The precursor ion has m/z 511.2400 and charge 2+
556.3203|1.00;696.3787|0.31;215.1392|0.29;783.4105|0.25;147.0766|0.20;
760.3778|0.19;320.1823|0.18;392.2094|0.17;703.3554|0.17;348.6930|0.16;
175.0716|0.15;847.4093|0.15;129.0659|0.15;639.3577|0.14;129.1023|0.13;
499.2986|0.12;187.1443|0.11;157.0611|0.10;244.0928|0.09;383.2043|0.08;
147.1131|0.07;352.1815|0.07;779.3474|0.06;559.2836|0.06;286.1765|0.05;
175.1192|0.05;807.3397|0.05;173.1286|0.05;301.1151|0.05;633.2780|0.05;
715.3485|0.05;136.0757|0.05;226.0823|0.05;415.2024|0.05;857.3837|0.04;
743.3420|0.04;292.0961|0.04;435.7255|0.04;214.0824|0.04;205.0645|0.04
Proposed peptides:
  SSSGM(ox)GGRAPV, 99%
Mods: oxidation on M5
Calculated mass: 1020.4658 Da
Protein: RNA-binding motif protein, X chromosome (RBMX, P38159)
Residues whose order the peaks leave open: G7-R8, P10-V11
Assigned peaks: 147.0766 [a2], 157.0611 [b2-H2O], 175.0716 [b2], 205.0645 [internal GM(ox)], 215.1392 [y2], 244.0928 [b3-H2O], 286.1765 [y3], 292.0961 [internal SGM(ox)], 301.1151 [b4-H2O], 320.1823 [y7-CH4SO^2], 352.1815 [y7^2], 415.2024 [y9-H2O^2], 499.2986 [y5], 556.3203 [y6], 639.3577 [y7-CH4SO], 696.3787 [y8-CH4SO], 703.3554 [y7], 743.3420 [b9-CH4SO], 760.3778 [y8], 779.3474 [a9], 783.4105 [y9-CH4SO], 807.3397 [b9], 847.4093 [y9]

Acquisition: In terms of species, the sample is from Homo sapiens. Conditions of this sample: clinical group: histologically normal; time: fetal; material: liver; extract: basic reversed-phase peptide fractionation; method: basic reversed-phase fractionation, LTQ Orbitrap Elite; fraction: 05. Fragmentation: HCD.